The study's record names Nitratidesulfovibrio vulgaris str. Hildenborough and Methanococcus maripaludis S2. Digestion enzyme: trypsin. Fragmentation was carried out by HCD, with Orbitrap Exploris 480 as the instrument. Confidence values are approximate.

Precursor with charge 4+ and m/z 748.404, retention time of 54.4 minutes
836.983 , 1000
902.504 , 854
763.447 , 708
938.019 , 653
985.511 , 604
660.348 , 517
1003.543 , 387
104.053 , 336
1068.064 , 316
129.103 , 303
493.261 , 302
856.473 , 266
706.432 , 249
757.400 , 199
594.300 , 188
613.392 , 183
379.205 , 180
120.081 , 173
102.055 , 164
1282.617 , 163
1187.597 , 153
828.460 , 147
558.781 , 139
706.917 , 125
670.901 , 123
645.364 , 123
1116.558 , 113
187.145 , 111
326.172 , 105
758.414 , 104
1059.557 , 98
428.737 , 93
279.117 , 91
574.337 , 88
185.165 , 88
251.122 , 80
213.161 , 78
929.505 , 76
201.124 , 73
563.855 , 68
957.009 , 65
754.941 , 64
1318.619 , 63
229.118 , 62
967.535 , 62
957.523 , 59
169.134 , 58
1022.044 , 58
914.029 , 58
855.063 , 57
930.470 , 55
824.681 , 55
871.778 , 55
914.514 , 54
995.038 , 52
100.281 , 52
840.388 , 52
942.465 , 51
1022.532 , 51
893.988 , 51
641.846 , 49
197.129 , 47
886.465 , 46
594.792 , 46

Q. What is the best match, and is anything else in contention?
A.
#1 RQFLDPVEMAMFNADVIRVLAGTGALR, confident

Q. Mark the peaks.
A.
ion	m/z
y6+	574.337
y7+	645.364
y11++	563.855
y12++	613.392
y13++	670.901
y14++	706.432
y15++	763.447
y16++	836.983
y17++	902.504
y18++	938.019
y19++	1003.543
y20++	1068.064
b5+	660.348
b6+	757.400
b6++	379.205
b7+	856.473
b7++	428.737
b8+	985.511
b8++	493.261
b9+	1116.558
b9++	558.781
b10+	1187.597
b10++	594.300
b11+	1318.619
y15-NH3++	754.941
y16-NH3++	828.460
y17-NH3++	893.988
y18-NH3++	929.505
y19-NH3++	995.038
y20-NH3++	1059.557
a8+	957.523
internal-PV-CO	169.134
internal-VI-CO	185.165
internal-PV	197.129
internal-LD-CO	201.124
internal-VI	213.161
internal-LD	229.118
internal-MF-CO	251.122
internal-MF	279.117
internal-LDP	326.172
immonium E	102.055
immonium M	104.053
immonium F	120.081

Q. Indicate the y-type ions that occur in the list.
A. y6, y7, y11, y12, y13, y14, y15, y16, y17, y18, y19 and y20.

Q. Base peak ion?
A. Peak at m/z 836.983, assigned y16++: the last 16 residues (FNADVIRVLAGTGALR), charge 2+.

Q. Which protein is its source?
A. F420-dependent methylenetetrahydromethanopterin dehydrogenase (mtd, Q6M099, Methanococcus maripaludis), residues 125 to 151.